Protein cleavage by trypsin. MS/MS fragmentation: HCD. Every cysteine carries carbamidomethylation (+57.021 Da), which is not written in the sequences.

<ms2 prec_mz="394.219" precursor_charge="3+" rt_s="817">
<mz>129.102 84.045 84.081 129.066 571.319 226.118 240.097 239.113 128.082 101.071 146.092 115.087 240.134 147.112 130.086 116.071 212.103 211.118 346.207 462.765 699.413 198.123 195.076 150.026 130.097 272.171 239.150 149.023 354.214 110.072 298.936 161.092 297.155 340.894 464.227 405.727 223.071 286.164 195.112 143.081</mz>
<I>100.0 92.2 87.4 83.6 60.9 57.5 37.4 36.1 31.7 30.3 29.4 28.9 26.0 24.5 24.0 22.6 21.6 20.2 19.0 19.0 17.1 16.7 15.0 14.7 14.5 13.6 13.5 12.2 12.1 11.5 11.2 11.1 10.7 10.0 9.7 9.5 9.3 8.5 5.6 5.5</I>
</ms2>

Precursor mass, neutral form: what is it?
M = (m/z − 1.00728) × 3 = 1179.635 Da.

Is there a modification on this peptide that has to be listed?
None to report.

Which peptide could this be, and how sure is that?
1. QQPQKPQAQK, probability 99%

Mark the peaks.
84.05 = Q-17 immonium, 84.08 = K-17 immonium, 101.07 = a1, 129.10 = y1-18, 130.09 = y1-17, 147.11 = y1, 239.11 = b2-18, 240.10 = b2-17, 286.16 = y5(2+), 297.16 = b5-17(2+), 346.21 = y3, 354.21 = int(PQK), 405.73 = y7-17(2+), 462.77 = y8(2+), 464.23 = b4-18, 571.32 = y5, 699.41 = y6

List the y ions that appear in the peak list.
y1, y3, y5, y6 and y8.

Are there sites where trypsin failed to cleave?
The peptide contains none.

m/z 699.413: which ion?
m/z 699.413: y6, the last 6 residues (KPQAQK), charge 1+.